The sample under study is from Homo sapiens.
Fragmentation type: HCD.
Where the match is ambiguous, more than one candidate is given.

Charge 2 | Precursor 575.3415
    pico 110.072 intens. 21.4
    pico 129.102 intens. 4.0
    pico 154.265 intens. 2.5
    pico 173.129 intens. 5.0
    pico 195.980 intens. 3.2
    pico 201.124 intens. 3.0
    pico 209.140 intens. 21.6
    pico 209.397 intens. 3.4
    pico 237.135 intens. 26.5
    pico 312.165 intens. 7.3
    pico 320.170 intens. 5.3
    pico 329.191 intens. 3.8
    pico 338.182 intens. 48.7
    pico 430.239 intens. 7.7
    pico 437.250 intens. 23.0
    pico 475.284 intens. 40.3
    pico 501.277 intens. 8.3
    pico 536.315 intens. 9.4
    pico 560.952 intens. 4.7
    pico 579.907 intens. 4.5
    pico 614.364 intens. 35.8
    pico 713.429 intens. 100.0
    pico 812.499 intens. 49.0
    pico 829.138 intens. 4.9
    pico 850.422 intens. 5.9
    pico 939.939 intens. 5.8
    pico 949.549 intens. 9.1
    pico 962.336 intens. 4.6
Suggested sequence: TVHVVIATPGR
Confidence: near certain, 99%
Calculated mass: 1148.6666 Da; Explained intensity: 91%; Bonds covered: 7 of 10; Organism: Homo sapiens; Neutral mass: 1148.668 Da
Peak labels: 329.19 [y3 +PGR], 430.24 [y4 +T], 501.28 [y5 +A], 614.36 [y6 +I], 713.43 [y7 +V], 812.50 [y8 +V], 949.55 [y9 +H], 475.28 [y9^2+], 201.12 [b2 +TV], 338.18 [b3 +H], 437.25 [b4 +V], 536.32 [b5 +V], 312.17 [y3-NH3], 320.17 [b3-H2O], 173.13 [a2], 209.14 [int. VH-CO], 237.14 [int. VH], 110.07 [imm H]